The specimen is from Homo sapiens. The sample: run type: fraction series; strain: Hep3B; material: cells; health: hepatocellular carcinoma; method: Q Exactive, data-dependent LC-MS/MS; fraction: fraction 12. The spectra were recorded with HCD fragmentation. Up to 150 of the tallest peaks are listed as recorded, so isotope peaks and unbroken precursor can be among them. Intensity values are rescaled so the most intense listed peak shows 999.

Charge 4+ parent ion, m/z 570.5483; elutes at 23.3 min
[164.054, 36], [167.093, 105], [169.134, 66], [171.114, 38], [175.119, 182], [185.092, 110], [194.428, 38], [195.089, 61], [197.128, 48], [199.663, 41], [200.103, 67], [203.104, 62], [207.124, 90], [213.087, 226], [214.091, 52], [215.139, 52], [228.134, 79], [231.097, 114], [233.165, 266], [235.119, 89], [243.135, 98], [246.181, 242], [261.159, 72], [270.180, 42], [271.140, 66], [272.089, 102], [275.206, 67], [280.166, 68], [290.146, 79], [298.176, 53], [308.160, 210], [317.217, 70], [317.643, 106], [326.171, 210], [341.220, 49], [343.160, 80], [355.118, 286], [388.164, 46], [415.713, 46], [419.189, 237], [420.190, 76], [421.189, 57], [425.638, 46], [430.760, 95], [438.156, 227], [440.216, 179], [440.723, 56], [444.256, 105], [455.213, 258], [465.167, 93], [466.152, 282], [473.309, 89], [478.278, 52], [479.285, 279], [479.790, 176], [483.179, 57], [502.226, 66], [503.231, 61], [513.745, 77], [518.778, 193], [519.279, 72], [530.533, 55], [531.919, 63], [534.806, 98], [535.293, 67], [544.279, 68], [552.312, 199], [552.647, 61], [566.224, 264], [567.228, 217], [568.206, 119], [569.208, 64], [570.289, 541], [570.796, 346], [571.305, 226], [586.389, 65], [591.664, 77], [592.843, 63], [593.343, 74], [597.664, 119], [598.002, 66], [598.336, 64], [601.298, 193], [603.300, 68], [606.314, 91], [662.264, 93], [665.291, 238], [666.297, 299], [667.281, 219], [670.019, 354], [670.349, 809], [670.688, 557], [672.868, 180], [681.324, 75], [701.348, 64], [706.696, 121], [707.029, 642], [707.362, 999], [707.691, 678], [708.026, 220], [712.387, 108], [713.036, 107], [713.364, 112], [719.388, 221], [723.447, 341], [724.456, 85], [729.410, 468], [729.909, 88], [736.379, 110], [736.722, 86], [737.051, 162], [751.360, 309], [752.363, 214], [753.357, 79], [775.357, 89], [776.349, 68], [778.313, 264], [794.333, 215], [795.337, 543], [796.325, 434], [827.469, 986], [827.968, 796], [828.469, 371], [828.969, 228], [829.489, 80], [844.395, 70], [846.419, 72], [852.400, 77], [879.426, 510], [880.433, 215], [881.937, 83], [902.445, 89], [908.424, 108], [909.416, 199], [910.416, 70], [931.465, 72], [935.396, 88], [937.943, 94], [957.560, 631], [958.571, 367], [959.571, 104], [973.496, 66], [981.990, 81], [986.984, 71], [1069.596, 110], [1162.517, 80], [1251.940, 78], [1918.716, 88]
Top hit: AAQC[Carbamidomethyl]GHPVLC[Carbamidomethyl]VQPHHIGVAVK at M+1
Chance of being right: 0.90
Share of listed intensity explained: 34% | Bond coverage: 14 of 20 | Protein: Nuclear factor 1 C-type (NFIC, P08651) | Protein positions: 154-174 | Taxon: Homo sapiens | Observed mass: 2278.164 Da (M+1 peak)
Fragment annotation: [(228.134, "int(GVA)"), (246.181, "y2"), (270.180, "int(IGV)"), (271.140, "b3"), (317.217, "y3"), (341.220, "int(IGVA)"), (355.118, "int(C[Carbamidomethyl]GH)"), (388.164, "int(C[Carbamidomethyl]VQ)"), (430.760, "y8++"), (473.309, "y5"), (479.285, "y9++"), (479.790, "y9++ isotope"), (483.179, "int(QC[Carbamidomethyl]GH)"), (534.806, "y10-NH3++"), (586.389, "y6"), (592.843, "y11++"), (593.343, "y11++ isotope"), (597.664, "y16+++"), (598.002, "y16+++ isotope"), (598.336, "y16+++ 2nd isotope"), (670.019, "y18+++"), (670.349, "y18+++ isotope"), (670.688, "y18+++ 2nd isotope"), (672.868, "y12++"), (723.447, "y7"), (724.456, "y7 isotope"), (729.410, "y13++"), (729.909, "y13++ isotope"), (736.379, "y20+++"), (827.469, "y15++"), (827.968, "y15++ isotope"), (828.469, "y15++ 2nd isotope"), (828.969, "y15++ 3rd isotope"), (957.560, "y9"), (958.571, "y9 isotope"), (959.571, "y9 2nd isotope")]